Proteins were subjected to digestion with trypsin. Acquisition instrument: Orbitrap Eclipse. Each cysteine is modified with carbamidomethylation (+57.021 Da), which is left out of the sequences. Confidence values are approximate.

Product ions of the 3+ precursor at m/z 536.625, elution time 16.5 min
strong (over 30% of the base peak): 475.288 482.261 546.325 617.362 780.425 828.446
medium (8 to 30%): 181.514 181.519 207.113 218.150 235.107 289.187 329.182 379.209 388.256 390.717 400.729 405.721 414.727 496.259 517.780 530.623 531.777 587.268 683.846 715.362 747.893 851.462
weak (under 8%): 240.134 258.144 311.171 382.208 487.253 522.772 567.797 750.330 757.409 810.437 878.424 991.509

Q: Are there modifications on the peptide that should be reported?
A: The answer is no.

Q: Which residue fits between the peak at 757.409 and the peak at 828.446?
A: A residue mass of 71.037, that of alanine (A), matches the observed gap of 71.037.

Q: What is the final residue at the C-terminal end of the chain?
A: That is lysine (K).

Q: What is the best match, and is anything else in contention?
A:
  LKKEEEAYAASVAAK (99%)

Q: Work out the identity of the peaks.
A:
m/z 218.150: y2
m/z 289.187: y3
m/z 388.256: y4
m/z 475.288: y5
m/z 546.325: y6
m/z 617.362: y7
m/z 780.425: y8
m/z 390.717: y8^2
m/z 851.462: y9
m/z 683.846: y13^2
m/z 747.893: y14^2
m/z 757.409: b6
m/z 379.209: b6^2
m/z 828.446: b7
m/z 414.727: b7^2
m/z 991.509: b8
m/z 496.259: b8^2
m/z 531.777: b9^2
m/z 810.437: b7-H2O
m/z 405.721: b7-H2O^2
m/z 487.253: b8-H2O^2
m/z 522.772: b9-H2O^2
m/z 530.623: precursor-H2O^3
m/z 207.113: internal AY-CO
m/z 235.107: internal AY
m/z 240.134: internal KE-H2O
m/z 258.144: internal KE
m/z 329.182: internal AASV

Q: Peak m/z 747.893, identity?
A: m/z 747.893 is assigned as y14^2, that is, the last 14 residues (KKEEEAYAASVAAK), charge 2+.